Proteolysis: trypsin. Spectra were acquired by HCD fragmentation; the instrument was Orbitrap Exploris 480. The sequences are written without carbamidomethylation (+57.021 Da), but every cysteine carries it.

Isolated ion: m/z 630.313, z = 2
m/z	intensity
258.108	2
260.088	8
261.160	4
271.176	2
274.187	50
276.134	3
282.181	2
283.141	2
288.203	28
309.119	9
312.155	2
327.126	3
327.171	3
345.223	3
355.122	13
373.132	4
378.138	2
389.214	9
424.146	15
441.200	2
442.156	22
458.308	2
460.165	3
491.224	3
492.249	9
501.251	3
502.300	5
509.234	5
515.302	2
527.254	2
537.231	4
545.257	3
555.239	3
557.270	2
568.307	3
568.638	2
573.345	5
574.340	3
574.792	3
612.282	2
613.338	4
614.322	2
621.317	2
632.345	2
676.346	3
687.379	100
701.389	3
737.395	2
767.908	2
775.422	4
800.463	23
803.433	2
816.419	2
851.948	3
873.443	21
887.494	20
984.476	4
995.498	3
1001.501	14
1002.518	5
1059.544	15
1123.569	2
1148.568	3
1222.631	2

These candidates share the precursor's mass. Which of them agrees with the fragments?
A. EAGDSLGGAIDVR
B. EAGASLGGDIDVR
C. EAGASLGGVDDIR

Option A: EAGDSLGGAIDVR. Matching b and y ions: 11 for A, 6 for B and 4 for C.

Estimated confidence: 0.99
Matched peaks:
* 687.38 = y7
* 274.19 = y2
* 800.46 = y8
* 442.16 = b5-H2O
* 887.49 = y9
* 1059.54 = y11
* 355.12 = b4-H2O
* 389.21 = y3
* 260.09 = internal GDS
* 502.30 = y4
* 1002.52 = y10
* 613.34 = y6-NH3
* 373.13 = b4
* 555.24 = b6-H2O
* 460.17 = b5
* 621.32 = parent-H2O++
* 258.11 = b3